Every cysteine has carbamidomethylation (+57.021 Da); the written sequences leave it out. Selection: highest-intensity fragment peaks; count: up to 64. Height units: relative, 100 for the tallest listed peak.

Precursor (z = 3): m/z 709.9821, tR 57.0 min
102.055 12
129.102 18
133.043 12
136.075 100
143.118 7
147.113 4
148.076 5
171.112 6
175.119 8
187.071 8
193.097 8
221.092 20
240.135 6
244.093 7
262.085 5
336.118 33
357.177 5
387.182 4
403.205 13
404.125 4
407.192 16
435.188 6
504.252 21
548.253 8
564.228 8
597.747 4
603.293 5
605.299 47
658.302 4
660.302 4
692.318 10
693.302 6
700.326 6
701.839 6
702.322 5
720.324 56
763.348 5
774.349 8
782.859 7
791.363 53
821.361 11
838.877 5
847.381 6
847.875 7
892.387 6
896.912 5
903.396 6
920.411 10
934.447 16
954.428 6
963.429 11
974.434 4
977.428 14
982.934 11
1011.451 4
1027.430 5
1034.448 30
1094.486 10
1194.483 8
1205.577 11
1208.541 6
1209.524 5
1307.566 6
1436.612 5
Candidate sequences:
1. YGDVEKELCGGEADTTNNR: confident
PTMs: only the fixed ones
Molecular formula: C85H134N26O36S
Theoretical neutral mass: 2126.9175 Da
Error: +3.3 ppm
Share of listed intensity explained: 81%
Backbone bonds with an ion: 17 of 18
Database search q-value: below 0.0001
Neutral mass: 2126.924 Da
Order not fixed by the main ion series: none
Fragment ions:
102.06  immonium E
133.04  immonium C(cam)
136.08  immonium Y
175.12  y1
187.07  internal GE
193.10  a2
221.09  b2
244.09  internal GGE
336.12  b3
387.18  y7-H2O²⁺
403.21  y3
404.13  internal CGGE
407.19  a4
435.19  b4
504.25  y4
564.23  b5
597.75  y11²⁺
605.30  y5
692.32  b6
702.32  y6-H2O
720.32  y6
774.35  y7-NH3
782.86  y14²⁺
791.36  y7
821.36  b7
847.38  y15²⁺
847.88  y15²⁺+i
896.91  y16²⁺
920.41  y8
934.45  b8
954.43  y17²⁺
974.43  y18-NH3²⁺
977.43  y9
982.93  y18²⁺
1034.45  y10
1094.49  b9
1194.48  y11
1208.54  b11
1307.57  y12
1436.61  y13

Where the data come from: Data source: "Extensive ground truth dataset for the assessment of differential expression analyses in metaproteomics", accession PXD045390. The digestion used trypsin. Setup: Orbitrap Exploris 480, HCD.